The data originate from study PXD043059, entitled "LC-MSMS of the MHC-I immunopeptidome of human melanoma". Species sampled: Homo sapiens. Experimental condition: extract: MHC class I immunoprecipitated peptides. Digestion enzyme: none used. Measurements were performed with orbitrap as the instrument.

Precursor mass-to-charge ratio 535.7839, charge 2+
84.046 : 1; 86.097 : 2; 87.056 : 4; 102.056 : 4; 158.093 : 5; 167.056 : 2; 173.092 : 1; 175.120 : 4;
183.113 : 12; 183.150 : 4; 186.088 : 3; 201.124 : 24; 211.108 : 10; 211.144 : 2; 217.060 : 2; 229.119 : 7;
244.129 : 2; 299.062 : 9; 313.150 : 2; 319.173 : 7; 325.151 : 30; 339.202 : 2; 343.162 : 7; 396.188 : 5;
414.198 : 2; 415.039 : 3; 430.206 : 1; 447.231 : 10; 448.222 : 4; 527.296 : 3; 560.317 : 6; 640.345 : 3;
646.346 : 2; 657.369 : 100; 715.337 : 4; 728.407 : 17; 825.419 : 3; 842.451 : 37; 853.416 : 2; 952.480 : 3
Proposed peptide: EVNAPIQGSR (near certain)
Modified residues: none | Theoretical neutral mass: 1069.5516 Da | Matched intensity: 85% | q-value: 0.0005 | Protein: Hypoxia-inducible factor 1-alpha (HIF1A, Q16665) | Position in protein: 801-810 | Protein's organism: Homo sapiens | Neutral mass: 1069.553 Da
Peak assignments:
* 657.369 = y(6)
* 842.451 = y(8)
* 325.151 = b(3)-H2O
* 201.124 = a(2)
* 728.407 = y(7)
* 447.231 = y(4)
* 211.108 = b(2)-H2O
* 343.162 = b(3)
* 319.173 = y(3)
* 229.119 = b(2)
* 560.317 = y(5)
* 158.093 = y(1)-NH3
* 396.188 = b(4)-H2O
* 87.056 = immonium N
* 175.120 = y(1)
* 102.056 = a(1)
* 183.150 = int(PI-CO)
* 186.088 = int(NA)
* 640.345 = y(6)-NH3
* 825.419 = y(8)-NH3
* 86.097 = immonium L/I
* 339.202 = int(PIQ)
* 211.144 = int(PI)
* 414.198 = b(4)
* 84.046 = immonium E-H2O
* 430.206 = y(4)-NH3